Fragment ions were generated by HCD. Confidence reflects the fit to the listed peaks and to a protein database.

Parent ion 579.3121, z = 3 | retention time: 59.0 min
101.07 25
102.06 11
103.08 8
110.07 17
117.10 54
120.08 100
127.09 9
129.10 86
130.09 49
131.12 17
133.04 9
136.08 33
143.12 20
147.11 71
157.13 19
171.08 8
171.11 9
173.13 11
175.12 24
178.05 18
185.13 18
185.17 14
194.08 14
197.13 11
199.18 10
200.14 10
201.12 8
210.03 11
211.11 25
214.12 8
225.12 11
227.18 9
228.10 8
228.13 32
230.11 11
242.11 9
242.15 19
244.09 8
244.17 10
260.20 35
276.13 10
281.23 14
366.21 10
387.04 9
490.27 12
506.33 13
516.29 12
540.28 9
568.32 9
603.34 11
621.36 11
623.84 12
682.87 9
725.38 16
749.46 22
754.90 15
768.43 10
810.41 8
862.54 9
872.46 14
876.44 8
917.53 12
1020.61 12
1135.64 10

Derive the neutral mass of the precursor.
1734.914 Da, obtained as 3 × (m/z − 1.00728).

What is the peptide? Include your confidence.
VQGSTQDSAIKDFVLK
Confidence: 0.99
Alternative assignments: none close

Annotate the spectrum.
147.11: y1+, 260.20: y2+, 506.33: y4+, 621.36: y5+, 749.46: y6+, 862.54: y7+, 1020.61: y9+, 1135.64: y10+, 568.32: y10++, 682.87: y12++, 754.90: y14++, 228.13: b2+, 129.10: y1-H2O+, 130.09: y1-NH3+, 603.34: y5-H2O+, 623.84: y11-NH3++, 810.41: y15-NH3++, 211.11: b2-NH3+, 200.14: a2+, 157.13: int. AI-CO, 185.13: int. AI, 230.11: int. TQ, 244.09: int. QD, 490.27: int. KDFV, 101.07: immonium Q, 120.08: immonium F

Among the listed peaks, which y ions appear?
y1, y2, y4, y5, y6, y7, y9, y10, y12 and y14.

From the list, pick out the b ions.
b2.

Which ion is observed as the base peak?
Peak at m/z 120.08, assigned immonium F: the immonium ion of phenylalanine.

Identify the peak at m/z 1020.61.
Peak at m/z 1020.61, assigned y9+: the last 9 residues (SAIKDFVLK), charge 1+.